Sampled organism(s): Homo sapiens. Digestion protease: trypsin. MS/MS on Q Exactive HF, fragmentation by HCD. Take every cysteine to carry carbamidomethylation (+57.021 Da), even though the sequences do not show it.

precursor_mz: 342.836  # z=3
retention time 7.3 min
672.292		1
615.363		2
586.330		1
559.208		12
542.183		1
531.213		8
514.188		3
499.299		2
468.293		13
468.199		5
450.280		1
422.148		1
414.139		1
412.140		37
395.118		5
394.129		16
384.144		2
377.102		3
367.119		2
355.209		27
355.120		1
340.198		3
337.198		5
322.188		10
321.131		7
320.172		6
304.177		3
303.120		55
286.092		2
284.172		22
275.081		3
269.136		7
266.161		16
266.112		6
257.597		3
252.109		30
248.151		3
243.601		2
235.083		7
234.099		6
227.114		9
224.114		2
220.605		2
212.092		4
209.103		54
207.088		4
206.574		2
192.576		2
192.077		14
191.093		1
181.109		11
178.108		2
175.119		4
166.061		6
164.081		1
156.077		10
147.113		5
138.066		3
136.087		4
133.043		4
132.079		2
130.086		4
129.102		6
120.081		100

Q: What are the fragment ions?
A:
- y1 +K, 147.113
- y2 +H, 284.172
- y3 +A, 355.209
- y3^2, 178.108
- y4 +L, 468.293
- y5 +F, 615.363
- b2 +HN, 252.109
- b3 +C, 412.140
- b3^2, 206.574
- b4 +F, 559.208
- b5 +L, 672.292
- y1-H2O, 129.102
- y1-NH3, 130.086
- y2-H2O, 266.161
- y3-H2O, 337.198
- y4-H2O, 450.280
- b2-H2O, 234.099
- b2-NH3, 235.083
- b3-H2O, 394.129
- b4-NH3, 542.183
- a2, 224.114
- a3, 384.144
- a4, 531.213
- int. AH-CO, 181.109
- int. AH, 209.103
- int. NC, 275.081
- int. LAH, 322.188
- int. NCF, 422.148
- imm. F, 120.081
- imm. C(cam), 133.043

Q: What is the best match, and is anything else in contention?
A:
1) HNCFLAHK (0.99)

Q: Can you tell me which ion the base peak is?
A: At m/z 120.081 the ion is imm. F, which denotes the immonium ion of phenylalanine.